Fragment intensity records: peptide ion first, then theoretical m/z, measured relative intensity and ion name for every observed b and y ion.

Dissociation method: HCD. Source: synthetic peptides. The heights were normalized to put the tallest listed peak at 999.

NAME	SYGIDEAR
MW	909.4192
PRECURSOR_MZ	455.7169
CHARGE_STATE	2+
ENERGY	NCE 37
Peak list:
823.394 : 20 "y7"
660.331 : 999 "y6"
603.310 : 90 "y5"
490.226 : 250 "y4"
375.199 : 330 "y3"
308.124 : 80 "b3"
251.103 : 140 "b2"
246.156 : 390 "y2"
175.119 : 240 "y1"
END

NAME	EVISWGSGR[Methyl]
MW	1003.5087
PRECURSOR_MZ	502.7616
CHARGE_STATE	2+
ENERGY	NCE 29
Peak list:
776.405 : 490 "y7"
663.321 : 999 "y6"
576.289 : 480 "y5"
429.234 : 20 "b4"
390.210 : 619 "y4"
342.202 : 80 "b3"
333.188 : 60 "y3"
332.164 : 20 "y6^2"
288.648 : 20 "y5^2"
229.118 : 350 "b2"
189.135 : 80 "y1"
END

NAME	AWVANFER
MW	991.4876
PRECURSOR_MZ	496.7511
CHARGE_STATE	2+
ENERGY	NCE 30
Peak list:
921.458 : 20 "y7"
735.378 : 999 "y6"
636.310 : 639 "y5"
565.273 : 130 "y4"
461.233 : 10 "y7^2"
451.230 : 30 "y3"
357.192 : 60 "b3"
304.162 : 30 "y2"
258.124 : 599 "b2"
175.119 : 90 "y1"
END

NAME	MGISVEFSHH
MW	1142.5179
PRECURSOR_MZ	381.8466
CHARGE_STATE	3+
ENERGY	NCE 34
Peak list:
842.379 : 90 "y7"
755.347 : 40 "y6"
656.279 : 160 "y5"
527.236 : 170 "y4"
421.693 : 10 "y7^2"
389.185 : 70 "b4"
380.168 : 200 "y3"
302.153 : 70 "b3"
293.136 : 160 "y2"
264.122 : 30 "y4^2"
189.069 : 130 "b2"
156.077 : 999 "y1"
END

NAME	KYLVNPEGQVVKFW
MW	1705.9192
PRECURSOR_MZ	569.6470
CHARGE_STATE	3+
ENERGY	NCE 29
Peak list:
1227.673 : 30 "b11"
1128.605 : 40 "b10"
1089.573 : 20 "y9"
1029.536 : 230 "b9"
992.520 : 30 "y8"
901.478 : 110 "b8"
863.477 : 420 "y7"
844.456 : 210 "b7"
806.456 : 70 "y6"
751.922 : 50 "b13^2"
715.414 : 40 "b6"
678.397 : 360 "y5"
618.361 : 999 "b5"
579.329 : 639 "y4"
564.806 : 50 "b10^2"
545.290 : 340 "y9^2"
515.272 : 50 "b9^2"
504.318 : 360 "b4"
480.261 : 440 "y3"
451.243 : 60 "b8^2"
432.242 : 10 "y7^2"
422.732 : 80 "b7^2"
405.250 : 130 "b3"
403.732 : 20 "y6^2"
358.211 : 110 "b6^2"
352.166 : 380 "y2"
339.702 : 60 "y5^2"
309.684 : 70 "b5^2"
292.166 : 50 "b2"
290.168 : 20 "y4^2"
205.097 : 190 "y1"
END

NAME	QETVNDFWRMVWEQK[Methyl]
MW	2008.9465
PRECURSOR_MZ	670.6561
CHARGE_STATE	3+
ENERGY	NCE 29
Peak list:
941.451 : 90 "y14^2"
876.930 : 559 "y13^2"
834.418 : 30 "y6"
826.406 : 260 "y12^2"
776.872 : 999 "y11^2"
719.850 : 210 "y10^2"
662.337 : 320 "y9^2"
604.309 : 110 "y4"
588.803 : 80 "y8^2"
495.763 : 30 "y7^2"
359.156 : 20 "b3"
289.187 : 230 "y2"
258.108 : 50 "b2"
161.128 : 50 "y1"
END